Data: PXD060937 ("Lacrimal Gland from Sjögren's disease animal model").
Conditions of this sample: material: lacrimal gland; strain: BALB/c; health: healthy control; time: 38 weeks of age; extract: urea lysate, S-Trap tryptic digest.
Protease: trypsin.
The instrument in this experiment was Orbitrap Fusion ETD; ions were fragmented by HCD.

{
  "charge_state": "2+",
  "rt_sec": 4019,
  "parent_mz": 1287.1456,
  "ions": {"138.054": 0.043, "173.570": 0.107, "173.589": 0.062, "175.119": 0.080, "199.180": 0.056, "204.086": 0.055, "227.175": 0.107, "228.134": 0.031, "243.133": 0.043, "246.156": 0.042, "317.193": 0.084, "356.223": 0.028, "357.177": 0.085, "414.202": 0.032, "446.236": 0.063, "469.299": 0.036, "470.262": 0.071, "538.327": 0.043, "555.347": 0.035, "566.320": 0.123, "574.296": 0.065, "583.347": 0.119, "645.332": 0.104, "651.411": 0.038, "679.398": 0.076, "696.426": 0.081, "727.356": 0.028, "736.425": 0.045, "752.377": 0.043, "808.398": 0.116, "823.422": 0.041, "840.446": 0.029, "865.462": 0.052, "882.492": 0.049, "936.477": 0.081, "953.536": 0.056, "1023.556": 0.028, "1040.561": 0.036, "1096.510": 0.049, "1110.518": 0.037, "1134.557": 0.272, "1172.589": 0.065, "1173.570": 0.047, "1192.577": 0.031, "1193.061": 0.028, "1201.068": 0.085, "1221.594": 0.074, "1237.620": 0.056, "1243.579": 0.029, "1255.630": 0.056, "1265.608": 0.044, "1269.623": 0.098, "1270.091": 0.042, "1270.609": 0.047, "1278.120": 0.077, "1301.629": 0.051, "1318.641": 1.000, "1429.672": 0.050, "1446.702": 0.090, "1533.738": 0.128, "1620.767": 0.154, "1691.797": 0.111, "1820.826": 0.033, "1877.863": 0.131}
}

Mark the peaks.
[(175.119, "y1+ +R"), (246.156, "y2+ +A"), (317.193, "y3+ +A"), (446.236, "y4+ +E"), (574.296, "y5+ +Q"), (645.332, "y6+ +A"), (808.398, "y7+ +Y"), (1134.557, "y10+ +PTQ"), (1221.594, "y11+ +S"), (1318.641, "y12+ +P"), (1446.702, "y13+ +Q"), (1533.738, "y14+ +S"), (1620.767, "y15+ +S"), (1691.797, "y16+ +A"), (1820.826, "y17+ +E"), (1877.863, "y18+ +G"), (227.175, "b2+ +IL"), (469.299, "b4+ +LE"), (583.347, "b5+ +N"), (696.426, "b6+ +L"), (882.492, "b8+ +GE"), (953.536, "b9+ +A"), (1040.561, "b10+ +S"), (1301.629, "y12-NH3+"), (1429.672, "y13-NH3+"), (566.320, "b5-NH3+"), (679.398, "b6-NH3+"), (736.425, "b7-NH3+"), (865.462, "b8-NH3+"), (1237.620, "b12-H2O+"), (199.180, "a2+"), (555.347, "a5+"), (1278.120, "prec-H2O++"), (228.134, "int NL"), (243.133, "int LE"), (357.177, "int LEN"), (470.262, "int LLEN")]

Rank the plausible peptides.
ILLENLGEASSQPSPTQYAQEAAR [high]

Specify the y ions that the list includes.
y1, y2, y3, y4, y5, y6, y7, y10, y11, y12, y13, y14, y15, y16, y17 and y18.

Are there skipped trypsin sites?
Zero.

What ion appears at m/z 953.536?
The peak at m/z 953.536 belongs to b9+, i.e. the first 9 residues (ILLENLGEA), charge 1+.

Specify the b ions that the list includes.
b2, b4, b5, b6, b8, b9 and b10.